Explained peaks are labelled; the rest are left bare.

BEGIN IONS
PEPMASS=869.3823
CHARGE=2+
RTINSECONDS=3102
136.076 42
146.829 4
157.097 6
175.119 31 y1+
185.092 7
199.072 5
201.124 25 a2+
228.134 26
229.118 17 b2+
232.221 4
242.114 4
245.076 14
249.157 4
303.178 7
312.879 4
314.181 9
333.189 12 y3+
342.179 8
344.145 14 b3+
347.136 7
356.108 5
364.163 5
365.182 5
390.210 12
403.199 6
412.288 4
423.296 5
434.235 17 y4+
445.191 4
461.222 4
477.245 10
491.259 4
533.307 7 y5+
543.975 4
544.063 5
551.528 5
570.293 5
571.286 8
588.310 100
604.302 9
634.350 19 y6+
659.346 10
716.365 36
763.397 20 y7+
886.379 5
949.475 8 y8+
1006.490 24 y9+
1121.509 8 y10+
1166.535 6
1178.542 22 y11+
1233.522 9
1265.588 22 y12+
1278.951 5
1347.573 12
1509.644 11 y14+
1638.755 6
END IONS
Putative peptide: VEDESGDGWETVTSAR
Confidence: 99%
Modifications: none
Chemical formula: C71H108N20O31
Monoisotopic mass: 1736.7489 Da
Error: +0.6 ppm
Intensity explained: 37%
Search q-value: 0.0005
Protein: PCI domain-containing protein (PTSG_10905, F2URC3)
Residues: 907-922
Measured neutral mass: 1736.750 Da

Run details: Digestion: trypsin.